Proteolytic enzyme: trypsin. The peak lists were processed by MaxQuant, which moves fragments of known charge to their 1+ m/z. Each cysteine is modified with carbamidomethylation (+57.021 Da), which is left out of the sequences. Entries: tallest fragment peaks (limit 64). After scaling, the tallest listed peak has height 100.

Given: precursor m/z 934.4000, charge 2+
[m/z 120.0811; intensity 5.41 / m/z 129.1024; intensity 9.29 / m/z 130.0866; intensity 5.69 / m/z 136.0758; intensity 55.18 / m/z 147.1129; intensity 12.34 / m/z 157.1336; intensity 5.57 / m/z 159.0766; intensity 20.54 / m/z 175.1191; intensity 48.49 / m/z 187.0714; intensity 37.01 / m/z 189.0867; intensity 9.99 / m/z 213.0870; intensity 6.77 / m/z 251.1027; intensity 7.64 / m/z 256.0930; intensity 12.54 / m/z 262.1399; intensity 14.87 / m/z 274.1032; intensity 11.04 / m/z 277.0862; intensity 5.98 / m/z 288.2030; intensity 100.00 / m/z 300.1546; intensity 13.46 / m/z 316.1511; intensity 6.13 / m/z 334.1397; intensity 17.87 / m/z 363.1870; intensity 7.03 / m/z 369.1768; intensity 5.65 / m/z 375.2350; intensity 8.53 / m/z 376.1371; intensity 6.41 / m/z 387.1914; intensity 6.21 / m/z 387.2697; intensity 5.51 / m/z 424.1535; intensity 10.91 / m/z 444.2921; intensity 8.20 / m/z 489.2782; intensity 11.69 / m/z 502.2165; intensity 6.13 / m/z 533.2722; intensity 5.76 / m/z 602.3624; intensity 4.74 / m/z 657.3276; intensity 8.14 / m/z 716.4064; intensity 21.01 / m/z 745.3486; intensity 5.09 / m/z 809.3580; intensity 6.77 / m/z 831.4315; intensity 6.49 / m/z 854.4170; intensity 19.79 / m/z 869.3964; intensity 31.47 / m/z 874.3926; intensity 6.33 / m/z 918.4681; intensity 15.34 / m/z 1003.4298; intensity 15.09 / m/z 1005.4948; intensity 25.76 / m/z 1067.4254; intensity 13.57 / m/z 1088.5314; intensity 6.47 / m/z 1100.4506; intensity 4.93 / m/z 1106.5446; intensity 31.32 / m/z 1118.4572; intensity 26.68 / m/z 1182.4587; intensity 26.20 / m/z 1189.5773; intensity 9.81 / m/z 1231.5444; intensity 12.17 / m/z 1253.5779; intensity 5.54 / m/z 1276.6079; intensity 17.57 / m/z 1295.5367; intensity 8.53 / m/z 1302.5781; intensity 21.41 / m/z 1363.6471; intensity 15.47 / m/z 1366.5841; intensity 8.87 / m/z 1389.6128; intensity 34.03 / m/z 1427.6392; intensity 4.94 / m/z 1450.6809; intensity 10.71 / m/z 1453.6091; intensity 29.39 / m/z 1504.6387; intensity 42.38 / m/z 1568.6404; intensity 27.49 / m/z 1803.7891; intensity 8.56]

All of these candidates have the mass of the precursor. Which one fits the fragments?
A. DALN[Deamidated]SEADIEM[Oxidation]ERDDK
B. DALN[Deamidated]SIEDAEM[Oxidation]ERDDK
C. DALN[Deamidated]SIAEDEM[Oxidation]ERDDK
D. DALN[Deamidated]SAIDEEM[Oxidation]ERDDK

Best fit: D
Ion matches (b and y): 10 for A, 10 for B, 11 for C and 13 for D.

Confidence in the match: 0.99
What each peak is: 1504.6387 -> y13-CH4SO; 187.0714 -> b2; 1389.6128 -> y12-CH4SO; 1453.6091 -> y12; 1568.6404 -> y13; 1118.4572 -> y9-CH4SO; 1182.4587 -> y9; 1302.5781 -> y11-CH4SO; 159.0766 -> a2; 1003.4298 -> y8-CH4SO; 262.1399 -> y2; 1067.4254 -> y8; 300.1546 -> b3; 256.0930 -> int(N[Deamidated]SA-H2O); 147.1129 -> y1; 1231.5444 -> y10-CH4SO; 274.1032 -> int(N[Deamidated]SA); 129.1024 -> y1-H2O; 1366.5841 -> y11; 1295.5367 -> y10; 809.3580 -> y6; 874.3926 -> y7-CH4SO; 502.2165 -> b5; 316.1511 -> int(LN[Deamidated]S); 533.2722 -> y4; 130.0866 -> y1-NH3; 745.3486 -> y6-CH4SO